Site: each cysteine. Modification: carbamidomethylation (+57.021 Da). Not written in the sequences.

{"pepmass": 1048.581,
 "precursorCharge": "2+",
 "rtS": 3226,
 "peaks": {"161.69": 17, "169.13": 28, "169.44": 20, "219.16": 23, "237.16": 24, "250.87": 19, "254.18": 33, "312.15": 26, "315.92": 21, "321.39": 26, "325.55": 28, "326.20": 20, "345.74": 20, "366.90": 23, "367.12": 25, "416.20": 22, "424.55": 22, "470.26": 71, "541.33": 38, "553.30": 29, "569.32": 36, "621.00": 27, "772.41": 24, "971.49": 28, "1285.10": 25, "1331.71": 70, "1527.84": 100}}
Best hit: [+26.0157]-VKTDVPVPVDVFNIADITK (very weak)
Precursor neutral mass: 2095.147 Da
Matched peaks:
  237.16 b2-NH3
  254.18 b2
  312.15 internal-DVP
  470.26 b4
  541.33 a5
  569.32 b5
  1331.71 y12
  1527.84 y14

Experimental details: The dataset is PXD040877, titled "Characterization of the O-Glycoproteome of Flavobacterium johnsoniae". Species of origin: Flavobacterium johnsoniae UW101. Enzymatic digestion was performed using trypsin. Instrument for these spectra: Orbitrap Fusion Lumos.